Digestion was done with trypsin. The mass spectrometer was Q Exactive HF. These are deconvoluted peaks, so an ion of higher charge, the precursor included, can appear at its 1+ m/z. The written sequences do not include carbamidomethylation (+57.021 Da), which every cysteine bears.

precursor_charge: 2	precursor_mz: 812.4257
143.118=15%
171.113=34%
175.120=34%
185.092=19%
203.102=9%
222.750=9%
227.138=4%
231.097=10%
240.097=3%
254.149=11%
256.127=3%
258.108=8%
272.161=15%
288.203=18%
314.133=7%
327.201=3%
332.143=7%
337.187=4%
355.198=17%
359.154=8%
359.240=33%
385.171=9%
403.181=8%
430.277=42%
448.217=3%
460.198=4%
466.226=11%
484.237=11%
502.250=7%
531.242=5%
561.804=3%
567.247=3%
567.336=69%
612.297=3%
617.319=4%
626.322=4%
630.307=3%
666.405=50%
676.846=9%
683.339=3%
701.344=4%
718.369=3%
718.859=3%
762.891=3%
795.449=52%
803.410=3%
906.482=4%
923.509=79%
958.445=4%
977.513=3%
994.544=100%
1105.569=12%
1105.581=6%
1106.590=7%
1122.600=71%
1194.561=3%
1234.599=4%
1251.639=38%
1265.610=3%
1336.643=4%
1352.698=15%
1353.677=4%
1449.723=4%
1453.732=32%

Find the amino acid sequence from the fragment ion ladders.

The neutral mass of the precursor (m/z 812.4257, 2+) is 1622.837 Da.

With water plus a proton (19.018) as the starting point, the y ladder from the C-terminus reads:
y1 175.120: +156.102 = R
y2 288.203: +113.083 = L/I
y3 359.240: +71.037 = A
y4 430.277: +71.037 = A
y5 567.336: +137.059 = H
y6 666.405: +99.069 = V
y7 795.449: +129.044 = E
y8 923.509: +128.060 = Q
y9 994.544: +71.035 = A
y10 1122.600: +128.056 = Q
y11 1251.639: +129.039 = E
y12 1352.698: +101.059 = T
y13 1453.732: +101.034 = T
Spacing between the final y ion and MH+: 170.11 = possibly A + V, or G + L/I

b ladder from the N-terminus, baseline proton = 1.007:
b2 171.113: +170.106 = possibly A + V, or G + L/I
b3 272.161: +101.048 = T
b5 502.250: +230.089 = possibly E + T, or M + V
b6 630.307: +128.057 = Q
b7 701.344: +71.037 = A
b9 958.445: +257.101 = possibly A + W, or C(+57.02) + P, or E + Q
b11 1194.561: +236.116 = possibly H + V
b12 1265.610: +71.049 = A
b13 1336.643: +71.033 = A
b14 1449.723: +113.080 = L/I
Whole peptide (MH+, less water) minus the last b ion: 156.11 = R

From these steps alone: <170.106>TTEQAQEVHAALR. Read L as L or I.

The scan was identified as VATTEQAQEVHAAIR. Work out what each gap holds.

170.106 = VA (calculated 170.106)
Its calculated mass is 1622.838 Da, and the precursor gives 1622.837.

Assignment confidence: near certain
What each peak is:
ion	m/z
a2	143.118
b2	171.113
y1	175.120
internal TT-H2O	185.092
internal TT	203.102
internal TE	231.097
internal EQ-H2O	240.097
b3-H2O	254.149
internal EQ	258.108
b3	272.161
y2	288.203
internal TTE-H2O	314.133
internal TTE	332.143
b4-H2O	355.198
internal TEQ	359.154
y3	359.240
internal ATTE	403.181
y4	430.277
b5-H2O	484.237
b5	502.250
y10^2+	561.804
y5	567.336
b6-H2O	612.297
y11-H2O^2+	617.319
y11^2+	626.322
b6	630.307
y6	666.405
y12^2+	676.846
b7-H2O	683.339
b7	701.344
y13-H2O^2+	718.369
y13-NH3^2+	718.859
y14^2+	762.891
y7	795.449
prec-H2O^2+	803.410
y8-NH3	906.482
y8	923.509
b9	958.445
y9-NH3	977.513
y9	994.544
y10-NH3	1105.569
y10	1122.600
b11	1194.561
y11-NH3	1234.599
y11	1251.639
b12	1265.610
b13	1336.643
y12	1352.698
b14	1449.723
y13	1453.732